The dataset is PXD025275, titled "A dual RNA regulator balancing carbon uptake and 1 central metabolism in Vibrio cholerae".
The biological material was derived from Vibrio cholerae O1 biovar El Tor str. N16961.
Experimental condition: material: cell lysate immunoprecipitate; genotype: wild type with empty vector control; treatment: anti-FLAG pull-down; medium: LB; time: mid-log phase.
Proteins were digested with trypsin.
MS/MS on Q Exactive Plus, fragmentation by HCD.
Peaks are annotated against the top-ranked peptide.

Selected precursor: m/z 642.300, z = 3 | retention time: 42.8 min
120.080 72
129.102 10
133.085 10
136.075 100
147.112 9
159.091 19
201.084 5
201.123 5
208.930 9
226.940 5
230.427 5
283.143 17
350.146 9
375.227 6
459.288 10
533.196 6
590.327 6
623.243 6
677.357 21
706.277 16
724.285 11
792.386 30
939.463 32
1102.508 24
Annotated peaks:
m/z 147.112: y1
m/z 459.288: y4
m/z 590.327: y5
m/z 677.357: y6
m/z 792.386: y7
m/z 1102.508: y9
m/z 724.285: b6
m/z 129.102: y1-18
m/z 706.277: b6-18
m/z 350.146: YW internal
m/z 120.080: immonium F
m/z 136.075: immonium Y
m/z 159.091: immonium W
Top candidate: TSDYWAVYFDSMQAIK (prob. 99%)
Modifications: none | Calculated mass: 1923.8713 Da | Intensity explained: 76% | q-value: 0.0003 | Protein's organism: Vibrio cholerae